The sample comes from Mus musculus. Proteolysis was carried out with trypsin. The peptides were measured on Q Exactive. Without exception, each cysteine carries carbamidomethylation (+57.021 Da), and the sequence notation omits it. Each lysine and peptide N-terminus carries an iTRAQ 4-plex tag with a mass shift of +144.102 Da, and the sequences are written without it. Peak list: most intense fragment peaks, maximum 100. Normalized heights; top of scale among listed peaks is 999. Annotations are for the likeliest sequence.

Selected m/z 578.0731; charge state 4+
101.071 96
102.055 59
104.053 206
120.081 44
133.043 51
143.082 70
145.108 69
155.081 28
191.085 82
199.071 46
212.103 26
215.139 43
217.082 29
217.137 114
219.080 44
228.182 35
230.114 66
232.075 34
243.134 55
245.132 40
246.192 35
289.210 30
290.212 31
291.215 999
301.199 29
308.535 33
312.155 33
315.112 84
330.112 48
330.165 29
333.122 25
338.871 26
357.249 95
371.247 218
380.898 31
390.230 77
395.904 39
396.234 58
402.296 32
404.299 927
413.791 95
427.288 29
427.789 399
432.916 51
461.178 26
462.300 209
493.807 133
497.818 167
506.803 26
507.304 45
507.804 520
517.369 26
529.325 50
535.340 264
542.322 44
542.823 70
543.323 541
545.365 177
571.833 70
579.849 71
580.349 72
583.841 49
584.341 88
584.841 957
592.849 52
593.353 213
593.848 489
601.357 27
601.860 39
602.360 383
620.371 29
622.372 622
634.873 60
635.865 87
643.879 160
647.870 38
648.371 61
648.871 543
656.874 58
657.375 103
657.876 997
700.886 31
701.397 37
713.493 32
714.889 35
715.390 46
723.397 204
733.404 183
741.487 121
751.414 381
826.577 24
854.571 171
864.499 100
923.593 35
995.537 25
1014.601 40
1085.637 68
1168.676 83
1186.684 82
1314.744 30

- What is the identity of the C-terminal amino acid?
  Lysine (K)

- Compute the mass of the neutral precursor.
  2308.263 Da; that is (m/z − 1.00728) times 4.

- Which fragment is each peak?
  y1+ +K = 291.22, y2+ +I = 404.30, y3+ +M = 535.34, y4+ +S = 622.37, y5+ +E = 751.41, y6+ +L = 864.50, y7+ +M = 995.54, b3+ +AGK = 545.37, b5+ +PV = 741.49, b5++ = 371.25, b6+ +I = 854.57, b6++ = 427.79, b7+ +C = 1014.60, b7++ = 507.80, b8+ +A = 1085.64, b8++ = 543.32, b9+ +T = 1186.68, b9++ = 593.85, b10+ +Q = 1314.74, b10++ = 657.88, b11++ +M = 723.40, y5-H2O+ = 733.40, b9-H2O+ = 1168.68, b9-H2O++ = 584.84, b10-H2O++ = 648.87, b11-NH3++ = 714.89, a3+ = 517.37, a5+ = 713.49, a6+ = 826.58, int. SM-CO = 191.09, int. ES-H2O = 199.07, int. TQ-H2O = 212.10, int. LE-CO = 215.14, int. ES = 217.08, int. ML-CO = 217.14, int. SM = 219.08, int. TQ = 230.11, int. CA = 232.08, int. LE = 243.13, int. ML = 245.13, int. LES-H2O = 312.16, int. CAT-H2O = 315.11, int. LES = 330.17, int. CAT = 333.12, int. CATQ = 461.18, Q immonium = 101.07, E immonium = 102.06, M immonium = 104.05, C(cam) immonium = 133.04, cleaved tag = 145.11, b11-NH3++ M+1 = 715.39

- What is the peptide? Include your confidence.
  AGKPVICATQMLESMIK
How sure: 0.99

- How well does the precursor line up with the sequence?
  A theoretical m/z of 578.0743 puts the error at -2.1 ppm.

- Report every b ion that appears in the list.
  b3, b5, b6, b7, b8, b9, b10 and b11.